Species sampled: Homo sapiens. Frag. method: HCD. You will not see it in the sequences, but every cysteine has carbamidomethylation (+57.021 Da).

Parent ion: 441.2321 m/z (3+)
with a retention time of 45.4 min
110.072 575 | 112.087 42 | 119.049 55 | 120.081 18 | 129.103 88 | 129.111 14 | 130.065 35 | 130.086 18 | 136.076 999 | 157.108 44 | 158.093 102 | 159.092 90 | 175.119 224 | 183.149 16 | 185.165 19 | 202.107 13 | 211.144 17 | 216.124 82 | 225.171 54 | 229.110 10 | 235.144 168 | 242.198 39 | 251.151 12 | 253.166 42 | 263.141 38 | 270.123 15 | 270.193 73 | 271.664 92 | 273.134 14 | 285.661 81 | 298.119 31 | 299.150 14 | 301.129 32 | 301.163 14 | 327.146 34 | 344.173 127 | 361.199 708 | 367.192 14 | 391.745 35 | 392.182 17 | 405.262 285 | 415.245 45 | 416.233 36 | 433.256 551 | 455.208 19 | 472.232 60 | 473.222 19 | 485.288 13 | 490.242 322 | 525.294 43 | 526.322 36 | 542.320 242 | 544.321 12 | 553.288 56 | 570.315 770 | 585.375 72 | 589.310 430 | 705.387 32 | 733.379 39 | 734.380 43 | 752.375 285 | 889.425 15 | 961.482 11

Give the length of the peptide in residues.
A total of 9 residues.

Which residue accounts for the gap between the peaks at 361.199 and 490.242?
gap=129.043; residue=glutamate (E); residue mass=129.043

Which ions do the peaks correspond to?
110.072 Imm-H; 112.087 Imm-R-NH3; 136.076 Imm-Y; 157.108 y1-H2O; 158.093 y1-NH3; 159.092 Imm-W; 175.119 y1; 235.144 int YV-CO; 242.198 a2; 253.166 b2-NH3; 263.141 int YV; 270.193 b2; 273.134 int YH-CO; 285.661 b4²⁺; 301.129 int YH; 344.173 y2-NH3; 361.199 y2; 367.192 b5²⁺; 392.182 int YVE; 405.262 a3; 415.245 b3-H2O; 416.233 b3-NH3; 433.256 b3; 472.232 y3-H2O; 490.242 y3; 542.320 a4; 553.288 b4-NH3; 570.315 b4; 589.310 y4; 705.387 a5; 733.379 b5; 752.375 y5; 889.425 y6; 961.482 b7

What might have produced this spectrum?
{"RLYHYVEWR": "99%"}

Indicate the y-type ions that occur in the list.
y1, y2, y3, y4, y5 and y6.